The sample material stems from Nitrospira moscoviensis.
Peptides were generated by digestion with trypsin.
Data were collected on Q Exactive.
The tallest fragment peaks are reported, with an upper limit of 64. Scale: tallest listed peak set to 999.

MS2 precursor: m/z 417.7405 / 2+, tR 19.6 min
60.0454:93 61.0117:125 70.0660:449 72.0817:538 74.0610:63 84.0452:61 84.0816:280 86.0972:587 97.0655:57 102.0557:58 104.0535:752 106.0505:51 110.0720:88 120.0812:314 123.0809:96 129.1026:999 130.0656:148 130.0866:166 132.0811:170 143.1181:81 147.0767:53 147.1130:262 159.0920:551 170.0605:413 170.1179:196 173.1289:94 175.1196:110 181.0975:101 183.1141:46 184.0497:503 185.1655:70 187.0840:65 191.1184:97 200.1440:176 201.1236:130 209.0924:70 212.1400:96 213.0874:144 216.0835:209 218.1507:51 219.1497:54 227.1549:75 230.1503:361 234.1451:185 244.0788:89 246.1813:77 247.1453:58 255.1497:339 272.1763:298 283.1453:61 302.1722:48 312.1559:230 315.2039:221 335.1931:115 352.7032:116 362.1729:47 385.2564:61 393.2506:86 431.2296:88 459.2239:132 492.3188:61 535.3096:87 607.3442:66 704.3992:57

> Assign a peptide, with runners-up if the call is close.
* WLSLTKS: very likely

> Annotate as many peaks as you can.
ion	m/z
Imm-L/I	86.0972
Imm-W	159.0920
a2	272.1763
Imm-K-NH3	84.0816
y2	234.1451
y3	335.1931
Imm-S	60.0454
y5	535.3096
Imm-T	74.0610
y1	106.0505

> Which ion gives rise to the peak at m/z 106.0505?
m/z 106.0505, ion y1, the last residue (S), charge 1+.

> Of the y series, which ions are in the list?
y1, y2, y3 and y5.